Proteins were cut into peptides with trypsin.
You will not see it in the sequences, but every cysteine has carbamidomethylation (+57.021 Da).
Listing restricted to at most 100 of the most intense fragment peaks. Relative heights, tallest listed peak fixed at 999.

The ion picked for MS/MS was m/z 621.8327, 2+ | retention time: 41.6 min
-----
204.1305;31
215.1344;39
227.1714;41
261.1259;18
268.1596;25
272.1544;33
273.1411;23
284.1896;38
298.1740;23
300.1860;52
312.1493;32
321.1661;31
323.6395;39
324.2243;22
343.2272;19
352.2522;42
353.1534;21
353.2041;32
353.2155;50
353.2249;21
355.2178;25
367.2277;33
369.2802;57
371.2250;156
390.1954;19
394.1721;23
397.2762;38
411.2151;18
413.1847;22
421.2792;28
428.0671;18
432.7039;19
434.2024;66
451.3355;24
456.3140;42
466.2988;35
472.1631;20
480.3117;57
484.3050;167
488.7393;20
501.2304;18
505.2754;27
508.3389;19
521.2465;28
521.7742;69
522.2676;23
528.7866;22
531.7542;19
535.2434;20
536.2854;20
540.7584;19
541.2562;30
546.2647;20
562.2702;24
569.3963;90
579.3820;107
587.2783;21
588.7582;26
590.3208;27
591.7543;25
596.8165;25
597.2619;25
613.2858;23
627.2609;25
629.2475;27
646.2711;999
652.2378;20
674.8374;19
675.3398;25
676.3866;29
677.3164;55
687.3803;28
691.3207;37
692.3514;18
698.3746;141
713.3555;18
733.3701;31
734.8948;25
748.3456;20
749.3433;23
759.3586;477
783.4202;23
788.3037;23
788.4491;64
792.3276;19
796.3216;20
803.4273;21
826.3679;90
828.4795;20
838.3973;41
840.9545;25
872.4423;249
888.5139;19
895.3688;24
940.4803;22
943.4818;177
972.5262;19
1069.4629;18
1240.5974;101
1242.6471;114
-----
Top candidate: TVVALLPDSGDR, probability 99%
Precursor error: -8.6 ppm
Matched intensity: 55%
Bond coverage: 6 of 11
Peak identities:
  227.17 int. LL
  300.19 b3+
  323.64 y6++
  324.22 int. LLP
  353.22 b4-H2O+
  371.23 b4+
  397.28 int. VALL
  434.20 y4+
  456.31 a5+
  466.30 b5-H2O+
  472.16 int. PDSGD
  484.31 b5+
  521.77 y10++
  579.38 b6-H2O+
  629.25 y6-NH3+
  646.27 y6+
  759.36 y7+
  872.44 y8+
  943.48 y9+
  1242.65 parent+